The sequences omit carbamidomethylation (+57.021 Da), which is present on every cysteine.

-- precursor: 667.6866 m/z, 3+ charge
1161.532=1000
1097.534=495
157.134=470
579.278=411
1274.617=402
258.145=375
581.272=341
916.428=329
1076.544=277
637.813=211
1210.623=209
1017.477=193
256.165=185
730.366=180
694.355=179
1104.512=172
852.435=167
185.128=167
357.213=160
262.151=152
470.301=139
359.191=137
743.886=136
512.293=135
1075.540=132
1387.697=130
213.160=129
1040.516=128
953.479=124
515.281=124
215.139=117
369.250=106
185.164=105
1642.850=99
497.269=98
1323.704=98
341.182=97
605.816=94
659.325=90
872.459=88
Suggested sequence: SGITGVVLLGSTGEAM(ox)HLSR, 99%
Modifications: oxidation on M16
Formula: C84H145N25O29S
Monoisotopic mass: 2000.0361 Da
Error: +0.9 ppm
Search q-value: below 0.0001
From protein: Aldolase (SMACR_07611, A0A8S9A0F1)
Location: 49-68
Annotation:
185.164 int VL-CO
213.160 int VL
215.139 int IT
256.165 int GVV
258.145 b3
262.151 y2
341.182 b4-H2O
357.213 int TGVV
359.191 b4
369.250 int GVVL
497.269 b6-H2O
512.293 y4
515.281 b6
581.272 y11 2+
605.816 y12-CH4SO 2+
637.813 y12 2+
659.325 y5
694.355 y13 2+
730.366 y6
743.886 y14 2+
852.435 y8-CH4SO
872.459 y17 2+
916.428 y8
953.479 y9-CH4SO
1017.477 y9
1040.516 y10-CH4SO
1097.534 y11-CH4SO
1104.512 y10
1161.532 y11
1210.623 y12-CH4SO
1274.617 y12
1323.704 y13-CH4SO
1387.697 y13
1642.850 y16

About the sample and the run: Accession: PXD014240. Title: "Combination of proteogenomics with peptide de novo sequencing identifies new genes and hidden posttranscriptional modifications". Species: Sordaria macrospora. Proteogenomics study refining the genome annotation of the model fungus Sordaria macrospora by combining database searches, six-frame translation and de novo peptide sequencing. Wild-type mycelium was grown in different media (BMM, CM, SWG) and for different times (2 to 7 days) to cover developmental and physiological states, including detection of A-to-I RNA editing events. Protein digestion was performed with trypsin.